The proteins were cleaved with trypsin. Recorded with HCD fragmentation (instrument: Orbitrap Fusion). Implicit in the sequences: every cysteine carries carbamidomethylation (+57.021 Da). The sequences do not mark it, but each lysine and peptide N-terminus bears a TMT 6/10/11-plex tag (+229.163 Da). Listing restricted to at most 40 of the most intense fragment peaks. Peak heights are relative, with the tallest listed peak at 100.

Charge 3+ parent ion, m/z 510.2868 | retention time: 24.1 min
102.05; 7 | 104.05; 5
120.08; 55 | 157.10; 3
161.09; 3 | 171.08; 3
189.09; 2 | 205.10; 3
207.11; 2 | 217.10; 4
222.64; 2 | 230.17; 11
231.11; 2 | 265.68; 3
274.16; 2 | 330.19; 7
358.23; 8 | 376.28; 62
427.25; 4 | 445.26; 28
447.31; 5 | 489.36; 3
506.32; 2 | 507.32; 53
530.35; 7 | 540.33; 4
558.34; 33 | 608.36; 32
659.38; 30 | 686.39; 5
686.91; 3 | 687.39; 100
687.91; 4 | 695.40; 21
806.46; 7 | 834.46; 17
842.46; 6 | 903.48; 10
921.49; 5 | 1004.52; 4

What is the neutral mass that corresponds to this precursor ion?
1527.839 Da, where the mass equals 3 times (m/z − 1.00728).

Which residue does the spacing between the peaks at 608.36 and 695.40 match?
Delta = 87.04; match: serine (S) (residue mass 87.03).

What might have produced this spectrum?
* QSLEFSTMK: very strong

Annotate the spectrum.
y1 376.28, y2 507.32, y3 608.36, y4 695.40, y5 842.46, b1 358.23, b2 445.26, b3 558.34, b4 687.39, b5 834.46, b6 921.49, b2-H2O 427.25, b3-H2O 540.33, b6-H2O 903.48, b7-H2O 1004.52, a3 530.35, a5 806.46, int. ST-CO 161.09, int. ST-H2O 171.08, int. ST 189.09, immonium E 102.05, immonium M 104.05, immonium F 120.08, whole tag 230.17

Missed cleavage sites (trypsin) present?
Count: 0.

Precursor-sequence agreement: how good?
Calculated m/z: 510.2864; error: +0.9 ppm.

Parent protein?
A-kinase anchor protein 4 (AKAP4, Q5JQC9), residues 463 to 471.